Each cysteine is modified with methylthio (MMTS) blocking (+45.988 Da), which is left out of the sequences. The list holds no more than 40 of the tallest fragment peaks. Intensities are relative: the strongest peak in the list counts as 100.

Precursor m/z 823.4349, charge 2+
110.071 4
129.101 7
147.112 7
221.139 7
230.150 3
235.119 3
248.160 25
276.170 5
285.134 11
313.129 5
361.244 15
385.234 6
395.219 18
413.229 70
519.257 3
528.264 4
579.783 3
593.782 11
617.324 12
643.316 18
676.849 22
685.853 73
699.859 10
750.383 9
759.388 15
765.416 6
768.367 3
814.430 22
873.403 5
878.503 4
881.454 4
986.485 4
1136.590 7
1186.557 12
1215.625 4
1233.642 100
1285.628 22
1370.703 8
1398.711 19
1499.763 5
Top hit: KFHPEEISSMVLTK (prob. 0.99)
Modified residues: none
Matched intensity: 96%
Bond coverage: 11 of 13
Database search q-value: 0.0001
Order not fixed by the main ion series: none
Fragment matches: imm. H at 110.071 | y1-H2O at 129.101 | y1 at 147.112 | y2-H2O at 230.150 | int HP at 235.119 | y2 at 248.160 | b2 at 276.170 | int FH at 285.134 | y3 at 361.244 | a3 at 385.234 | b3-H2O at 395.219 | b3 at 413.229 | b9-H2O²⁺ at 519.257 | b9²⁺ at 528.264 | b10²⁺ at 593.782 | y11²⁺ at 617.324 | b11²⁺ at 643.316 | y12-H2O²⁺ at 676.849 | y12²⁺ at 685.853 | b12²⁺ at 699.859 | b13²⁺ at 750.383 | y13²⁺ at 759.388 | y7 at 765.416 | b6 at 768.367 | parent-H2O²⁺ at 814.430 | y8 at 878.503 | b7 at 881.454 | y10 at 1136.590 | b10 at 1186.557 | y11-H2O at 1215.625 | y11 at 1233.642 | b11 at 1285.628 | y12 at 1370.703 | b12 at 1398.711 | b13 at 1499.763

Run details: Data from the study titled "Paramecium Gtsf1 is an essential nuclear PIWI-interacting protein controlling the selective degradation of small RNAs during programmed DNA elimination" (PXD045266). The sample under study is from Paramecium triaurelia. Conditions of this sample: strain: 51; material: whole cells; time: about 1.5 h before onset of autogamy; extract: anti-FLAG immunoprecipitation. Digestion of the proteins employed trypsin. Data were collected on LTQ Orbitrap Elite.